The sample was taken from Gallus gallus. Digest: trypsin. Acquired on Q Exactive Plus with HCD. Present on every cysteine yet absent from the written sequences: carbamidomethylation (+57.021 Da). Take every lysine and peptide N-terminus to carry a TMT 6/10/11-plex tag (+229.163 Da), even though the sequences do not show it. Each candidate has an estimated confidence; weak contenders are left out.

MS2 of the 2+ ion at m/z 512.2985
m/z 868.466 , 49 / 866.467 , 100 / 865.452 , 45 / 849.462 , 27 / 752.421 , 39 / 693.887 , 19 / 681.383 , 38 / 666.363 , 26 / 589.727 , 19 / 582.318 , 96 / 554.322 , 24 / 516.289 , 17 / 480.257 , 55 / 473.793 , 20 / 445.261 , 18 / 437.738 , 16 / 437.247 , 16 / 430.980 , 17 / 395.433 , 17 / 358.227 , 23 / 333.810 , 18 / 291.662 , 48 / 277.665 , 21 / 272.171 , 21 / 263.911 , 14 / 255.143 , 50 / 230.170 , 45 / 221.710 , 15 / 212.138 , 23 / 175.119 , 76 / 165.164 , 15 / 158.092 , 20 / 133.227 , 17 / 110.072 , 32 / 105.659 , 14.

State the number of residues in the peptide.
Number of residues: 7.

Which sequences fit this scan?
QSHVAPR
Assignment confidence: 99%

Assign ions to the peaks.
110.072 imm(H), 158.092 y1-NH3, 175.119 y1, 230.170 whole tag, 255.143 y2-NH3, 272.171 y2, 358.227 b1, 445.261 b2, 554.322 a3, 582.318 b3, 666.363 y6, 681.383 b4, 752.421 b5, 849.462 b6